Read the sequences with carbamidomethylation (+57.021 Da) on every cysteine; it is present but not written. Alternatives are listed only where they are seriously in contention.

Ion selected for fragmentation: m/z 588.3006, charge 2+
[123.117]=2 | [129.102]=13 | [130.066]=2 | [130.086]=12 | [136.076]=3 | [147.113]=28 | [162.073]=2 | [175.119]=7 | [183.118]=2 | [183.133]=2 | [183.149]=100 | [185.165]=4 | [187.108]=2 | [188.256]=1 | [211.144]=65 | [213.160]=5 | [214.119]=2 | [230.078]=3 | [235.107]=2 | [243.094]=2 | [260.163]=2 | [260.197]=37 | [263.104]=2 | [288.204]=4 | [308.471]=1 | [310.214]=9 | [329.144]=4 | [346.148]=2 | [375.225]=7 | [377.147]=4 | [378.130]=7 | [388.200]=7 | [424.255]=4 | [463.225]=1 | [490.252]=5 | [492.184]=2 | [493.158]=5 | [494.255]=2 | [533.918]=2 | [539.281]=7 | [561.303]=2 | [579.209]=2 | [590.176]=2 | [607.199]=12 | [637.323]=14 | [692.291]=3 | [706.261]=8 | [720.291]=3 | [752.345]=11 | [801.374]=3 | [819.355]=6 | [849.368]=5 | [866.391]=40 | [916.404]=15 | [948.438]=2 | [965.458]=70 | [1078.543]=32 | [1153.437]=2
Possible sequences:
- PLVNDFDDIK (0.99)
Modifications: none; Elemental formula: C53H82N12O18; Calculated monoisotopic mass: 1174.5870 Da; Mass error: -0.3 ppm; Share of listed intensity explained: 86%; Backbone bonds with an ion: 9 of 9; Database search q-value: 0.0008; Protein match: Dihydropyrimidine dehydrogenase [NADP(+)] (RvY_09459-1, A0A1D1VBV4); Location: 55-64; Organism: Ramazzottius varieornatus; Neutral mass: 1174.587 Da; Order not shown by the fragments: none
Fragment annotation: [(129.102, "y1-H2O"), (130.086, "y1-NH3"), (147.113, "y1"), (183.149, "a2"), (185.165, "int LV-CO"), (211.144, "b2"), (213.160, "int LV"), (214.119, "int VN"), (230.078, "int ND"), (235.107, "int DF-CO"), (260.197, "y2"), (263.104, "int DF"), (310.214, "b3"), (329.144, "int VND"), (375.225, "y3"), (377.147, "int NDF"), (378.130, "int DFD"), (424.255, "b4"), (490.252, "y4"), (493.158, "int DFDD"), (539.281, "b5"), (637.323, "y5"), (752.345, "y6"), (801.374, "b7"), (849.368, "y7-NH3"), (866.391, "y7"), (916.404, "b8"), (948.438, "y8-NH3"), (965.458, "y8"), (1078.543, "y9")]

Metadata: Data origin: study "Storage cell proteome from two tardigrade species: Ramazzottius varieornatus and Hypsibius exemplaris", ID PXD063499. The study's record names Ramazzottius varieornatus and Hypsibius exemplaris. Conditions of this sample: material: storage cells; treatment: starved 48 h. Digestion was done with trypsin. These are HCD spectra acquired on Orbitrap Exploris 480.